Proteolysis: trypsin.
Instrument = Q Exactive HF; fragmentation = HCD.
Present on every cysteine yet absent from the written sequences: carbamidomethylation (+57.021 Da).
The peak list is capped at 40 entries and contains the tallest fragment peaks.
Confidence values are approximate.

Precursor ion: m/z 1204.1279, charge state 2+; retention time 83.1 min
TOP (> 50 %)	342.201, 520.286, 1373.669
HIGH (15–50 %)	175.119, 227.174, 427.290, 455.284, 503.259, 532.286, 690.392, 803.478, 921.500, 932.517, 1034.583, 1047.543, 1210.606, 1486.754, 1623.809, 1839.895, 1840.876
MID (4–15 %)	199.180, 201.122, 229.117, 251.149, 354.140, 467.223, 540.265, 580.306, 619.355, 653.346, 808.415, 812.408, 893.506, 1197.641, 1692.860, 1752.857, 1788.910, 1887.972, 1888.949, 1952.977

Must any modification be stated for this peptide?
No, none to report.

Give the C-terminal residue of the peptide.
It is arginine (R).

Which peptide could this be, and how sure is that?
- LLDILSEHLYYDEIAVPFTR - 0.99

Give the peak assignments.
520.286 (y4); 342.201 (b3); 1373.669 (y11); 1486.754 (y12); 1210.606 (y10); 1623.809 (y13); 932.517 (y8); 921.500 (b8); 1839.895 (y15); 455.284 (b4); 1034.583 (b9); 427.290 (a4); 1047.543 (y9); 690.392 (y6); 227.174 (b2); 175.119 (y1); 803.478 (y7); 503.259 (y4-NH3); 199.180 (a2); 619.355 (y5); 1952.977 (y16); 1197.641 (b10); 1752.857 (y14); 893.506 (a8); 201.122 (internal-LS); 354.140 (internal-SEH); 1887.972 (b16); 467.223 (internal-LSEH); 1788.910 (b15); 251.149 (internal-HL); 812.408 (y13²⁺); 229.117 (internal-LD)

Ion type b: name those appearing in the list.
b2, b3, b4, b8, b9, b10, b15 and b16.

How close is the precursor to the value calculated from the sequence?
Computed m/z 1204.1308, giving -2.4 ppm error.